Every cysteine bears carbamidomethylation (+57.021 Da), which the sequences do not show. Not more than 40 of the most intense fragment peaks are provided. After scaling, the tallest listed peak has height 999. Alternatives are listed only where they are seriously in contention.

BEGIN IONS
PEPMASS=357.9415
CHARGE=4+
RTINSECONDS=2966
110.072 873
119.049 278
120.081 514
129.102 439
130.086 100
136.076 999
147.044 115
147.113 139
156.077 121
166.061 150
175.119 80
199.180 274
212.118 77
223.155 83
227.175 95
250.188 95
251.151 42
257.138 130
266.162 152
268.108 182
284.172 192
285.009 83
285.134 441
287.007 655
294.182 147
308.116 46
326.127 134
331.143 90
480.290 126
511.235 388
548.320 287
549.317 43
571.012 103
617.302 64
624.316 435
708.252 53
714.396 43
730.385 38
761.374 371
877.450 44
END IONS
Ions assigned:
| m/z | ion |
|---|---|
| 147.113 | y(1) +K |
| 284.172 | y(2) +H |
| 480.290 | y(4) +PV |
| 714.396 | y(6) +FS |
| 877.450 | y(7) +Y |
| 227.175 | b(2) +II |
| 129.102 | y(1)-H2O |
| 130.086 | y(1)-NH3 |
| 266.162 | y(2)-H2O |
| 549.317 | y(5)-H2O |
| 199.180 | a(2) |
| 326.127 | internal-GMH |
| 110.072 | H immonium |
| 120.081 | F immonium |
| 136.076 | Y immonium |
Top candidate: IIGMHYFSPVHK [99%]
PTMs: none
Calculated monoisotopic mass: 1427.7384 Da
Bonds covered: 6 of 11
Protein's organism: Apis mellifera

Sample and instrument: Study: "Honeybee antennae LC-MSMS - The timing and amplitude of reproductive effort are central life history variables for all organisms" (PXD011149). Source organism: Apis mellifera. The proteins underwent trypsin digestion. Note that the instrument was Q Exactive.